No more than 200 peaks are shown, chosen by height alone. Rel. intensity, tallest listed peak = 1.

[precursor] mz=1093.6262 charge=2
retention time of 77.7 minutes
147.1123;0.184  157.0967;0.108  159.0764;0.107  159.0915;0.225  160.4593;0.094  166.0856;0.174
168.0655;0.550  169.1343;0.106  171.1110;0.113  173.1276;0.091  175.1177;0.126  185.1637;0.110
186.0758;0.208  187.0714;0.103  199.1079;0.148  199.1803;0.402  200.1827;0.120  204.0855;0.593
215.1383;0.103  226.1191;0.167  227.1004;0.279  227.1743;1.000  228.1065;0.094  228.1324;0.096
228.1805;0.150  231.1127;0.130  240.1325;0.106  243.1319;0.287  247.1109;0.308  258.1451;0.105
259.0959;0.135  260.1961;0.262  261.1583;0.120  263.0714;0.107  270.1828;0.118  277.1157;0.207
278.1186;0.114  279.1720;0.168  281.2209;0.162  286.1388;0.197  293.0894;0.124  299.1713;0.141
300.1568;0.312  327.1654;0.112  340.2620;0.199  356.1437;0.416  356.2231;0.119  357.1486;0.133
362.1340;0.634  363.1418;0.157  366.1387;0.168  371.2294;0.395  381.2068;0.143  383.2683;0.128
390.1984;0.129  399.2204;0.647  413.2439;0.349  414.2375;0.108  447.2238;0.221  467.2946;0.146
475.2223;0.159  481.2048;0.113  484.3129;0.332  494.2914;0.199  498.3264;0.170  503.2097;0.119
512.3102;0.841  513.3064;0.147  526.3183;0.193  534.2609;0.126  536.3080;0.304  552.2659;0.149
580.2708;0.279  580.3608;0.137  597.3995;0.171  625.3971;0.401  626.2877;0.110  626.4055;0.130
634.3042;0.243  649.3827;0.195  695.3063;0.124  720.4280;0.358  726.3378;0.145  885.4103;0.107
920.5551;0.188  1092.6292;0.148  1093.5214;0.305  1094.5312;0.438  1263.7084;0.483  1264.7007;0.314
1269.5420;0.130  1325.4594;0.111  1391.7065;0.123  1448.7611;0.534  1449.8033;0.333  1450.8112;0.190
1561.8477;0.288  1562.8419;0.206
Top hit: ILIEGVLGQGNTASIALFEIK 99%
Modified residues: none
Formula: C100H168N24O30
Error: +0.9 ppm
Matched intensity: 40%
Bond coverage: 12 of 20
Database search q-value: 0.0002
Protein: MAM domain-containing protein 2 (MAMDC2, Q7Z304)
Neutral mass: 2185.238 Da
Assigned peaks: 227.1743 [b2]; 399.2204 [int IEGV]; 1448.7611 [y14]; 1263.7084 [y12]; 199.1803 [a2]; 625.3971 [b6]; 371.2294 [y3-H2O]; 720.4280 [y6]; 1449.8033 [b15-NH3]; 1264.7007 [y12 13C]; 300.1568 [int IEG]; 536.3080 [y4]; 1561.8477 [y15]; 260.1961 [y2]; 1562.8419 [y15 13C]; 340.2620 [b3]; 286.1388 [int EGV]; 649.3827 [y5]; 526.3183 [b5]; 1450.8112 [b15-NH3 13C]; 920.5551 [y8]; 147.1123 [y1]; 597.3995 [a6]; 498.3264 [a5]; 299.1713 [int LGQ]; 357.1486 [int GQGN]; 626.4055 [b6 13C]; 390.1984 [int LFE]; 200.1827 [a2 13C]; 270.1828 [int GVL]

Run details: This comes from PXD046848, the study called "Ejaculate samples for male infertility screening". The sample derives from Homo sapiens. Sample details: material: seminal plasma; clinical group: healthy normozoospermic fertile. Proteins were subjected to digestion with trypsin. Source instrument: Q Exactive HF.